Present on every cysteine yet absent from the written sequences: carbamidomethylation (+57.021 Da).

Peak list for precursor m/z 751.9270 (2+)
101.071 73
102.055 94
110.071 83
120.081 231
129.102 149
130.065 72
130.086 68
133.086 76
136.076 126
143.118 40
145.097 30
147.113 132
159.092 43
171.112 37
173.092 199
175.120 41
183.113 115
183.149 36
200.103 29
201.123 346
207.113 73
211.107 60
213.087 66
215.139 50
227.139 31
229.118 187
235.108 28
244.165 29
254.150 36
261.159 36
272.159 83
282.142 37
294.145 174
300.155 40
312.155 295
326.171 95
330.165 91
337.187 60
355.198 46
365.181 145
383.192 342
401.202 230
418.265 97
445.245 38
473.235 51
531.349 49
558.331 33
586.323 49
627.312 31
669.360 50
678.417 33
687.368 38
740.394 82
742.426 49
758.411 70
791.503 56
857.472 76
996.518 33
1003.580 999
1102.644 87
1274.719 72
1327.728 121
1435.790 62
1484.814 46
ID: EVTAVPDLFLTAVK
Confidence: confident
Mods: none; Chemical formula: C70H115N15O21; Calculated mass: 1501.8392 Da; Precursor mass error: +0.2 ppm; Backbone bonds with an ion: 9 of 13; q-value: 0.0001; Precursor neutral mass: 1501.839 Da; Order taken from the database: E1-V2, P6-D7, T11-V13
What each peak is: 102.055 = a1+, 120.081 = imm. F, 129.102 = y1-H2O+, 130.086 = y1-NH3+, 143.118 = int. AV-CO, 145.097 = int. TA-CO, 147.113 = y1+, 171.112 = int. AV, 173.092 = int. TA, 201.123 = a2+, 211.107 = b2-H2O+, 213.087 = int. PD, 215.139 = int. LT, 229.118 = b2+, 254.150 = int. VTA-H2O, 261.159 = int. LF, 272.159 = int. VTA, 312.155 = b3-H2O+, 326.171 = int. PDL, 330.165 = b3+, 383.192 = b4-H2O+, 401.202 = b4+, 418.265 = y4+, 473.235 = int. PDLF, 531.349 = y5+, 586.323 = int. PDLFL, 678.417 = y6+, 687.368 = int. PDLFLT, 791.503 = y7+, 1003.580 = y9+, 1102.644 = y10+

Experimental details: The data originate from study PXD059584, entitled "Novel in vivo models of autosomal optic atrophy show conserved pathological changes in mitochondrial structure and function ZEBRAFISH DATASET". Origin (species): Danio rerio. Sample details: material: larval heads. Enzyme used for proteolysis: trypsin. Run on Q Exactive. The software merged each recognised isotope cluster into one peak at charge 1.